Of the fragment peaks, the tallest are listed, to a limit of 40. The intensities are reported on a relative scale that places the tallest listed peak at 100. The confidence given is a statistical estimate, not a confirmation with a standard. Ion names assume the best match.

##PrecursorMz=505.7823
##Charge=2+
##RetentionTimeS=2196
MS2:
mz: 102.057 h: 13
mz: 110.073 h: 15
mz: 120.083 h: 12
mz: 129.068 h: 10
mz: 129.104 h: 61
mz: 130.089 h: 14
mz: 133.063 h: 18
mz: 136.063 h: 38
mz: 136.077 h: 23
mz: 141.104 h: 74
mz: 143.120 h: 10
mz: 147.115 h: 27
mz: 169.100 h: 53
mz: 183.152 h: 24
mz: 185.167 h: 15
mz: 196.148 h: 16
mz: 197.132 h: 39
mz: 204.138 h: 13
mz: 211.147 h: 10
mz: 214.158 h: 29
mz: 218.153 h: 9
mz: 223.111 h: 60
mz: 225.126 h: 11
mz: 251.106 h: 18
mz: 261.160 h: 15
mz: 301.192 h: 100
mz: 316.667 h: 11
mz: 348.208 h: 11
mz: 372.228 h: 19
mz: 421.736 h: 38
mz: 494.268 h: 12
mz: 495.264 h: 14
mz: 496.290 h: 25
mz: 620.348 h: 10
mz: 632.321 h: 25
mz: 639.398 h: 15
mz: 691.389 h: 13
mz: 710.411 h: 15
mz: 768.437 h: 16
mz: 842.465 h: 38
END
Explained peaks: {"133.063": "y1+", "261.160": "y2+", "495.264": "y4+", "632.321": "y5+", "316.667": "y5++", "842.465": "y7+", "421.736": "y7++", "169.100": "b2+", "141.104": "a2+", "348.208": "int PIH", "710.411": "int PIHSFK", "110.073": "immonium H", "120.083": "immonium F"}
Match: PAPIHSFKN [0.98]
Elemental formula: C47H71N13O12; Precursor mass error: +15.4 ppm; Bonds covered: 5 of 8; Cleavage: one end was not made by the enzyme; Residues whose order the peaks leave open: P1-A2, P3-I4, S6-F7

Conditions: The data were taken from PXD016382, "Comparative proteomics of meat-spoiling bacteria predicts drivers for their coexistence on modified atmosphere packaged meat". Recorded for this sample: material: bacterial cells; medium: meat simulation medium; time: exponential growth phase. Proteins were digested with trypsin. Fragmentation was carried out by HCD, with Q Exactive HF-X as the instrument.